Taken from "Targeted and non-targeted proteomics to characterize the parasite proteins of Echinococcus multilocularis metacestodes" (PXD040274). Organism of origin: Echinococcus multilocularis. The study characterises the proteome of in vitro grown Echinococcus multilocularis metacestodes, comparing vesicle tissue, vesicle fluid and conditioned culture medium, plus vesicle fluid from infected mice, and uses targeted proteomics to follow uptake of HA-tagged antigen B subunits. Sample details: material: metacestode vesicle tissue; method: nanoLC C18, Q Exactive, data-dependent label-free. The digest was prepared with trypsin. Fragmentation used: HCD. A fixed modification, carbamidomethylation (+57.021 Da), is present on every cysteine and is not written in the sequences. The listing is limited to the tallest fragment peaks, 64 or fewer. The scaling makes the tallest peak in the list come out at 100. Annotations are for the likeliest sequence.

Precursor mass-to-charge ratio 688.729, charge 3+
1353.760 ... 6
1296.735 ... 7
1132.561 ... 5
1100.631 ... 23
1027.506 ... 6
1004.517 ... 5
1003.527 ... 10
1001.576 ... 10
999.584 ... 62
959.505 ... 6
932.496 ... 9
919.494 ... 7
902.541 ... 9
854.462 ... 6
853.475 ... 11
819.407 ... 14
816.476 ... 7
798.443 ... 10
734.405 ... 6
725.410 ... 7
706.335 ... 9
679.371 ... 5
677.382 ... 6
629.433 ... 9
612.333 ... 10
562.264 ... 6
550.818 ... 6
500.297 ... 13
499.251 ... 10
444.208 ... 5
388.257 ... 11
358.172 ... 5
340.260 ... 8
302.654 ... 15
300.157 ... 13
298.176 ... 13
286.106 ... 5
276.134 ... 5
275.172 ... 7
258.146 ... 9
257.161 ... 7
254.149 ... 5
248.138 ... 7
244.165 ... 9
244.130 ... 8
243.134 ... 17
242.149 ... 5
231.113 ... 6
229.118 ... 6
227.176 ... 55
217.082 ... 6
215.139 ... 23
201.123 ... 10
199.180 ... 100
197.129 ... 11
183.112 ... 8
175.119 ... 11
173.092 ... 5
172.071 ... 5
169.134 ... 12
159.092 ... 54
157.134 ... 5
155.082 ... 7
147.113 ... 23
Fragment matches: 147.113 is y(1) +K, 275.172 is y(2) +Q, 388.257 is y(3) +L, 629.433 is y(5) +KI, 902.541 is y(8) +SAD, 999.584 is y(9) +P, 500.297 is y(9)++, 1100.631 is y(10) +T, 550.818 is y(10)++, 1296.735 is y(12) +PV, 1353.760 is y(13) +G, 677.382 is y(13)++, 734.405 is y(14)++ +N, 798.443 is y(16)++ +GA, 919.494 is y(18)++ +LE, 227.176 is b(2) +LI, 340.260 is b(3) +L, 257.161 is y(2)-H2O, 258.146 is y(2)-NH3, 725.410 is y(14)-H2O++, 854.462 is y(17)-NH3++, 199.180 is a(2), 155.082 is GP internal, 169.134 is PV-CO internal, 172.071 is NG internal, 183.112 is VT-H2O internal, 197.129 is PV internal, 201.123 is VT internal, 215.139 is LE-CO internal, 242.149 is LQ internal, 243.134 is LE internal, 244.130 is DK internal, 254.149 is GPV internal, 298.176 is PVT internal, 300.157 is LEG internal, 499.251 is PSADK internal, 612.333 is PSADKI internal
Match: LILEGANGPVTPSADKILQK, 0.99
PTMs: none
Chemical formula: C92H158N24O29
Calculated monoisotopic mass: 2063.1627 Da
Explained intensity: 69%
Order not shown by the fragments: G5-A6, P9-V10, S13-D15, K16-I17